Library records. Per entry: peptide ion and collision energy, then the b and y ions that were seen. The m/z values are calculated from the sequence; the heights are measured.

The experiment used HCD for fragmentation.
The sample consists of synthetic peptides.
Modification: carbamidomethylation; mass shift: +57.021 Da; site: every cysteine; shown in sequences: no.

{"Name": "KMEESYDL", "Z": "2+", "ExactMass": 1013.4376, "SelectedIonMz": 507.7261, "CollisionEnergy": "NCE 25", "mzs": [132.102, 247.129, 260.143, 384.665, 389.185, 410.192, 442.179, 497.224, 518.228, 605.260, 626.267, 768.323, 883.350], "intensities": [54, 45, 3, 1, 9, 3, 5, 2, 10, 19, 1, 37, 100], "assignment": ["y1", "y2", "b2", "b6 2+", "b3", "y3", "b7 2+", "y4", "b4", "b5", "y5", "b6", "b7"]}

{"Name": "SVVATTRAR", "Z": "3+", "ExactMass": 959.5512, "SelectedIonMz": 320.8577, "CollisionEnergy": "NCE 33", "mzs": [175.119, 187.108, 246.156, 302.680, 338.198, 387.733, 437.267, 503.305, 604.353, 675.390], "intensities": [55, 20, 13, 13, 45, 100, 7, 5, 10, 15], "assignment": ["y1", "b2", "y2", "y5 2+", "y6 2+", "y7 2+", "y8 2+", "y4", "y5", "y6"]}

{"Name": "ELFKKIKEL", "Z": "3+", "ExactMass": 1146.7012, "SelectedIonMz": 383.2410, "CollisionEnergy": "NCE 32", "mzs": [132.102, 243.134, 261.145, 379.760, 389.239, 444.289, 453.295, 502.324, 508.811, 630.419, 758.513, 905.582], "intensities": [64, 55, 5, 38, 87, 29, 57, 22, 100, 70, 32, 5], "assignment": ["y1", "b2", "y2", "y6 2+", "y3", "b7 2+", "y7 2+", "y4", "b8 2+", "y5", "y6", "y7"]}

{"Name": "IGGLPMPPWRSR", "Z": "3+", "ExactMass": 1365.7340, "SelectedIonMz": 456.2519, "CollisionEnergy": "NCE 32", "mzs": [171.113, 175.119, 228.134, 262.151, 341.218, 351.196, 399.722, 438.271, 465.242, 513.769, 570.311, 598.821, 627.332, 701.384, 763.417, 798.437, 1026.530], "intensities": [15, 11, 35, 3, 4, 3, 70, 5, 8, 75, 6, 22, 100, 8, 2, 21, 4], "assignment": ["b2", "y1", "b3", "y2", "b4", "y5 2+", "y6 2+", "b5", "y7 2+", "y8 2+", "y9 2+", "y10 2+", "y11 2+", "y5", "b8", "y6", "y8"]}

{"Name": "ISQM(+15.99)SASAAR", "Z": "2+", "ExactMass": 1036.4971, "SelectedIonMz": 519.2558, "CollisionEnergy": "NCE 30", "mzs": [175.119, 201.123, 246.156, 281.651, 317.193, 329.182, 355.169, 404.225, 419.198, 462.714, 475.262, 562.294, 634.286, 709.330, 792.356, 837.388, 863.393, 924.420], "intensities": [10, 23, 13, 1, 18, 10, 9, 51, 65, 84, 37, 100, 1, 78, 1, 24, 1, 38], "assignment": ["y1", "b2", "y2", "y6 2+", "y3", "b3", "y7 2+", "y4", "y8 2+", "y9 2+", "y5", "y6", "b6", "y7", "b8", "y8", "b9", "y9"]}

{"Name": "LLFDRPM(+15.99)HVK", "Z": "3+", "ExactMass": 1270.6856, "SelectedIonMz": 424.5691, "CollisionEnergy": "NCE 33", "mzs": [147.113, 227.175, 246.181, 383.240, 392.218, 449.732, 489.271, 523.266, 579.808, 627.328, 898.456], "intensities": [80, 21, 50, 10, 23, 13, 2, 100, 42, 11, 5], "assignment": ["y1", "b2", "y2", "y3", "y6 2+", "y7 2+", "b4", "y8 2+", "y9 2+", "y5", "y7"]}

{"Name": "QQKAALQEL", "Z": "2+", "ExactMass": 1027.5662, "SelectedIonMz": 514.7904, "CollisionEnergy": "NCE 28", "mzs": [132.102, 257.124, 261.145, 320.692, 384.722, 385.219, 389.203, 449.243, 502.287, 527.294, 640.378, 768.436, 772.456, 897.479, 900.515], "intensities": [100, 16, 39, 14, 18, 17, 28, 53, 11, 9, 30, 46, 38, 20, 10], "assignment": ["y1", "b2", "y2", "b6 2+", "b7 2+", "b3", "y3", "b8 2+", "y4", "b5", "b6", "b7", "y7", "b8", "y8"]}

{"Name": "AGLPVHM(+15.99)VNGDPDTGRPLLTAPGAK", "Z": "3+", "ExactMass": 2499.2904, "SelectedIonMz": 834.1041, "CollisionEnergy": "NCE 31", "mzs": [147.113, 218.150, 242.150, 275.171, 339.203, 372.224, 438.271, 443.261, 544.309, 575.330, 591.354, 697.394, 722.365, 840.439, 867.530, 889.973, 935.477, 963.491, 992.498, 1029.526, 1032.021, 1107.525, 1142.081, 1177.600, 1181.700, 1393.780], "intensities": [18, 9, 8, 5, 7, 62, 4, 8, 4, 13, 36, 100, 6, 12, 8, 15, 6, 7, 5, 4, 7, 15, 4, 3, 4, 11], "assignment": ["y1", "y2", "b3", "y3", "b4", "y4", "b5", "y5", "y6", "b6", "y12 2+", "y14 2+", "b7", "y17 2+", "y9", "y18 2+", "b9", "y19 2+", "b10", "b20 2+", "y20 2+", "b11", "b23 2+", "b24 2+", "y12", "y14"]}

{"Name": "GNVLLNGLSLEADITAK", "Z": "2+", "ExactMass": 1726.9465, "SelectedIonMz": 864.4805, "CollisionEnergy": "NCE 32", "mzs": [147.113, 172.072, 218.150, 271.140, 319.198, 384.224, 432.282, 497.308, 547.309, 618.346, 672.872, 747.388, 860.472, 947.504, 1060.589, 1117.610, 1231.653, 1344.737, 1457.821, 1556.889], "intensities": [5, 52, 6, 100, 20, 31, 16, 9, 12, 17, 1, 15, 12, 36, 8, 26, 35, 21, 6, 1], "assignment": ["y1", "b2", "y2", "b3", "y3", "b4", "y4", "b5", "y5", "y6", "y13 2+", "y7", "y8", "y9", "y10", "y11", "y12", "y13", "y14", "y15"]}

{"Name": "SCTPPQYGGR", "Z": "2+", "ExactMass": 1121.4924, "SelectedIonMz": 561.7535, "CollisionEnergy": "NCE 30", "mzs": [175.119, 248.070, 289.162, 339.172, 349.118, 387.698, 438.222, 452.225, 580.284, 677.337, 774.389, 875.437], "intensities": [5, 23, 4, 13, 8, 95, 6, 6, 9, 44, 100, 47], "assignment": ["y1", "b2", "y3", "y6 2+", "b3", "y7 2+", "y8 2+", "y4", "y5", "y6", "y7", "y8"]}

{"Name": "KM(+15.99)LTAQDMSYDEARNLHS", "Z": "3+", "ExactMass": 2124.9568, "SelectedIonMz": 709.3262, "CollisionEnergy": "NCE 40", "mzs": [106.050, 195.114, 243.109, 276.138, 470.236, 471.225, 561.307, 596.273, 626.337, 697.374, 804.392, 826.417, 941.444, 942.435, 1104.507, 1191.539, 1322.579, 1437.606], "intensities": [18, 54, 100, 14, 8, 15, 15, 8, 12, 47, 23, 55, 51, 21, 32, 36, 10, 10], "assignment": ["y1", "b3 2+", "y2", "b2", "y4", "y8 2+", "b5", "y10 2+", "y5", "y6", "b7", "y7", "y8", "b16 2+", "y9", "y10", "y11", "y12"]}